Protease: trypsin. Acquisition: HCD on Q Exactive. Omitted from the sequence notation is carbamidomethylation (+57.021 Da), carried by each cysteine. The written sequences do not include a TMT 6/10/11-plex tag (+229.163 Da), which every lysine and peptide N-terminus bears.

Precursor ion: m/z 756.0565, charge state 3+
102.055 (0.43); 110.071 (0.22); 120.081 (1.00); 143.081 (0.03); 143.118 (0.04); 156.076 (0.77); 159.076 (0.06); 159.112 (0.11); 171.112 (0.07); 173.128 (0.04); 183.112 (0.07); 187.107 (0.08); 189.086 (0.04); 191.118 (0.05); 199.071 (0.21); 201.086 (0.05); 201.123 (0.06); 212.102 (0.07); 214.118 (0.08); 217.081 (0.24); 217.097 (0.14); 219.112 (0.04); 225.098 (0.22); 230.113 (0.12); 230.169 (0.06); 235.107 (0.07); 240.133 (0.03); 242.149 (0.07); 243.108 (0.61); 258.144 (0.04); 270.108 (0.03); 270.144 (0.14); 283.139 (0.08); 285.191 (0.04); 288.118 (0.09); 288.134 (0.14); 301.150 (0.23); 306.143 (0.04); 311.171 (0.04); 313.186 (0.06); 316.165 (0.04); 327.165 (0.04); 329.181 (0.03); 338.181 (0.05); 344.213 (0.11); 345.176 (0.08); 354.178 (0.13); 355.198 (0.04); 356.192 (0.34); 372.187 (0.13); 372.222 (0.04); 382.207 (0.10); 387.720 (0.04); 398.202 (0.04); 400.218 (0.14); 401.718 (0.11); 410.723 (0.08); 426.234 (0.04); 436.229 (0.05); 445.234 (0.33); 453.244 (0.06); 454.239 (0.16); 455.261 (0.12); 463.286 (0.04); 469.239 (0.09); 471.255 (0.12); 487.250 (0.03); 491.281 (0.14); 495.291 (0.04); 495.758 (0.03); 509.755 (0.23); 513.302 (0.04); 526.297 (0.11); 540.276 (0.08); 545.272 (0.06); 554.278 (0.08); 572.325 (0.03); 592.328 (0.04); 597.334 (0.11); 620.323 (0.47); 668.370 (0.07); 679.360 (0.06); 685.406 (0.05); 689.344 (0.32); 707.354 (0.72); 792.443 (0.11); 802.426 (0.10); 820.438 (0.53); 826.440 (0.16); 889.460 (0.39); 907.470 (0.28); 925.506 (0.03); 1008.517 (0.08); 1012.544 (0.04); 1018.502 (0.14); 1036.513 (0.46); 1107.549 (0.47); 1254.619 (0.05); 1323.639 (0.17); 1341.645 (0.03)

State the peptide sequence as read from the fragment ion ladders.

Precursor record: m/z 756.0565 | charge 3+ | neutral mass 2265.148 Da.

From a start of water plus a proton (19.018), the y ions read from the C-terminal end:
y1 156.076: +137.058 = H
y2 243.108: +87.032 = S
y3 356.192: +113.084 = L/I
y4 455.261: +99.069 = V
y5 526.297: +71.036 = A
y6 597.334: +71.037 = A
y7 668.370: +71.036 = A
y9 826.440: +158.070 = a gap consistent with A + S, or G + T
y10 925.506: +99.066 = V
y11 1012.544: +87.038 = S
Beyond the last y ion, up to the whole peptide (MH+): 1253.61 = a gap that this step does not resolve

b-ion ladder, read starting at the N-terminus, from a single proton (1.007):
b1 344.213: +343.206 = N with the terminal +229.16
b2 491.281: +147.068 = F
b3 620.323: +129.042 = E
b4 707.354: +87.031 = S
b5 820.438: +113.084 = L/I
b6 907.470: +87.032 = S
b7 1036.513: +129.043 = E
b8 1107.549: +71.036 = A
b9 1254.619: +147.070 = F
b10 1341.645: +87.026 = S

Partial sequence: NFESLSEAFSV[158.070]AAAVLSH. L = Leu or Ile.

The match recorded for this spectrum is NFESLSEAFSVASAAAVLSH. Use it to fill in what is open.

AS accounts for the 158.070 gap (calc. 158.069).
Whole peptide: calculated 2265.148 Da, measured 2265.148.

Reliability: very high
Peak identities:
imm(E) 102.055
imm(H) 110.071
imm(F) 120.081
int. AA 143.081
int. VA-CO 143.118
y1 156.076
int. AS 159.076
int. SV-CO 159.112
int. VA 171.112
int. SL-CO 173.128
int. SL-H2O 183.112
int. SV 187.107
int. ES-CO 189.086
int. AF-CO 191.118
int. ES-H2O 199.071
int. EA 201.086
int. SL 201.123
int. ASA-H2O 212.102
int. AAA 214.118
int. ES 217.081
int. FS-H2O 217.097
int. AF 219.112
y2-H2O 225.098
int. ASA 230.113
cleaved tag 230.169
int. FS 235.107
int. SVA-H2O 240.133
int. AAV 242.149
y2 243.108
int. SVA 258.144
int. SEA-H2O 270.108
int. SEA 288.118
int. AFS-H2O 288.134
int. ASAA 301.150
int. AFS 306.143
int. AAAV 313.186
int. VASA 329.181
y3-H2O 338.181
b1 344.213
int. SVAS 345.176
y3 356.192
y4 455.261
a2 463.286
b2 491.281
y5 526.297
a3 592.328
y6 597.334
b3 620.323
y7 668.370
a4 679.360
b4-H2O 689.344
b4 707.354
a5 792.443
b5-H2O 802.426
b5 820.438
y9 826.440
b6-H2O 889.460
b6 907.470
y10 925.506
a7 1008.517
y11 1012.544
b7-H2O 1018.502
b7 1036.513
b8 1107.549
b9 1254.619
b10-H2O 1323.639
b10 1341.645